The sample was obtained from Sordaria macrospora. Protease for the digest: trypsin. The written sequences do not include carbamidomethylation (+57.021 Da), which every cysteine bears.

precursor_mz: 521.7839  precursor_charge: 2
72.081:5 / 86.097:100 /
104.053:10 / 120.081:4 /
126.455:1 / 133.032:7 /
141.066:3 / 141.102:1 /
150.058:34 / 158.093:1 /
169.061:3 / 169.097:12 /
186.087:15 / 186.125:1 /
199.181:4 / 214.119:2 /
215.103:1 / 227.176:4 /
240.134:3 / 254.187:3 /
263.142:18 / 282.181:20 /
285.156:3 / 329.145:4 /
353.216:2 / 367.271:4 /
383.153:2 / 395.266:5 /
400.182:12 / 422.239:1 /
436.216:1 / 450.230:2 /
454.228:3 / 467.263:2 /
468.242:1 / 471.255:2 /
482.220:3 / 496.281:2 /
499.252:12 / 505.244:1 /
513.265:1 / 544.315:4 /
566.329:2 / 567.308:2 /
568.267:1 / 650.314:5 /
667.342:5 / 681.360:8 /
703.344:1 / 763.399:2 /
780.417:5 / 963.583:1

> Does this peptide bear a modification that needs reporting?
No modification to report.

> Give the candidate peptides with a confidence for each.
ANVDVPAIIM
Est. probability: 99%

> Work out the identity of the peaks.
immonium L/I 86.097, y1 150.058, internal-PAI 282.181, y2 263.142, b2 186.087, b4 400.182, internal-PA 169.097, b5 499.252, immonium M 104.053, b7 667.342, internal-PAII 395.266, immonium V 72.081, b7-NH3 650.314, b8 780.417, internal-II-CO 199.181, internal-NVD 329.145, y5 544.315, internal-II 227.176, b3 285.156, b5-NH3 482.220, b2-NH3 169.061, b4-NH3 383.153, b8-NH3 763.399, a5 471.255, internal-NV 214.119, internal-NV-CO 186.125, internal-PA-CO 141.102, internal-VD 215.103, a2 158.093, parent-NH3++ 513.265